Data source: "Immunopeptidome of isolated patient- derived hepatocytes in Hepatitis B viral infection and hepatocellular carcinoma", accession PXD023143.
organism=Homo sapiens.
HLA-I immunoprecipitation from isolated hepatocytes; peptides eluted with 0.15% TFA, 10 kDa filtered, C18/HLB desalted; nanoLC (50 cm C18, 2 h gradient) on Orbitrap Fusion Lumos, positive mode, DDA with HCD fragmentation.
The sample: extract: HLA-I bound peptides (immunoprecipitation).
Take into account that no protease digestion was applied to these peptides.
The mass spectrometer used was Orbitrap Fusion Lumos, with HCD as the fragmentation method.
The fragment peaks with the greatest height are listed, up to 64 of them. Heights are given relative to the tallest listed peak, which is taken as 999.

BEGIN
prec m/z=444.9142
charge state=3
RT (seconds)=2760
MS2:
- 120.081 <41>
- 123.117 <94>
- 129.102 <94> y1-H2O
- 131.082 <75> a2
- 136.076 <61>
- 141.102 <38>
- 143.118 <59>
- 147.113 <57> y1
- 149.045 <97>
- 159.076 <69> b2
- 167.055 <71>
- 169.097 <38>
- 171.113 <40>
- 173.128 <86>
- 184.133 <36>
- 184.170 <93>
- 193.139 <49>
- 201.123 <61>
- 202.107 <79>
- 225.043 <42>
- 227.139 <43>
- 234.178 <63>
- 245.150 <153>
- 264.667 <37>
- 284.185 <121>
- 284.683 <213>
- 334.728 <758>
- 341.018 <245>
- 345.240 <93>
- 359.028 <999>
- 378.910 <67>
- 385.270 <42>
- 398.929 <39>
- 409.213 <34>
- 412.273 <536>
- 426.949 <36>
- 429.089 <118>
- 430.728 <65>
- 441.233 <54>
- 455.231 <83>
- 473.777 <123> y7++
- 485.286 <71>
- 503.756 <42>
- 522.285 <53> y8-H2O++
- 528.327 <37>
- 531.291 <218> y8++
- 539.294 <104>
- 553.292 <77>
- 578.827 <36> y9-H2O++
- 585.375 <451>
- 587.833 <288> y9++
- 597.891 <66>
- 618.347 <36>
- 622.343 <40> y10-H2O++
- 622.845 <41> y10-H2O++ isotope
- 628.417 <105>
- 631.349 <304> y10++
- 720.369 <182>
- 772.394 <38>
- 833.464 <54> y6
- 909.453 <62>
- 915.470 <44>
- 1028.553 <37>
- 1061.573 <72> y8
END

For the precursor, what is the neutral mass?
In daltons, 1331.721, from (m/z − 1.00728) × 3.

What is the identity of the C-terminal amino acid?
That is lysine (K).

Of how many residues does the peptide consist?
11 residues in total.

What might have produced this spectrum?
* ASLDISRKWEK - 0.99

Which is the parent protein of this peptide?
Large ribosomal subunit protein uL22m (MRPL22, Q9NWU5), residues 37 to 47.

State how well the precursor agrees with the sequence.
With a calculated m/z of 444.9139, the error comes to +0.8 ppm.

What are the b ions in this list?
b2.

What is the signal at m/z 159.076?
m/z 159.076 is identified as b2, representing the first 2 residues (AS), charge 1+.